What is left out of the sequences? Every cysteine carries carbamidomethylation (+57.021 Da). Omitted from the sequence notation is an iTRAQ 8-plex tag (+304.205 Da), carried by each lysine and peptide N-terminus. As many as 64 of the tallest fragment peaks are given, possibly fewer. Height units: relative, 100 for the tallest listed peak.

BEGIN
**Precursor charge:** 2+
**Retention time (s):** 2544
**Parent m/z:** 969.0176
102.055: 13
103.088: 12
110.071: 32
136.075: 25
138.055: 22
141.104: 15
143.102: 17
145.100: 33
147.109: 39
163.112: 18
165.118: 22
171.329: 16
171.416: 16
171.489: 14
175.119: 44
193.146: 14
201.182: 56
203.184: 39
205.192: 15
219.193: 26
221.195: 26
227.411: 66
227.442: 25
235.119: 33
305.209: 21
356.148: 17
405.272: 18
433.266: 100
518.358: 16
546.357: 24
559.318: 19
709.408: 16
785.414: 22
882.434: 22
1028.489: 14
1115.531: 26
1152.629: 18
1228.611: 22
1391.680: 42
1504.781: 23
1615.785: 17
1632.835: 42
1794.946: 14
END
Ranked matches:
1) QIYLSENPEEIAAR, probability 0.99
Modified residues: only the fixed ones
Monoisotopic mass: 1936.0209 Da
Mass error: -0.1 ppm
Explained intensity: 42%
Neutral mass: 1936.021 Da
Annotated peaks: 175.119: y1 | 559.318: y5 | 785.414: y7 | 1028.489: y9 | 1115.531: y10 | 1228.611: y11 | 1391.680: y12 | 1504.781: y13 | 433.266: b1 | 546.357: b2 | 709.408: b3 | 1152.629: b7 | 882.434: y8-NH3 | 405.272: a1 | 518.358: a2 | 356.148: int(PEE) | 102.055: imm(E) | 136.075: imm(Y)

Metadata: Sample source (organism): Capra hircus. Sample conditions: strain: Anhui white goat; material: ovary; itraq mix: prepubertal and pubertal ovaries. Cleavage enzyme: trypsin. Instrument = Q Exactive HF.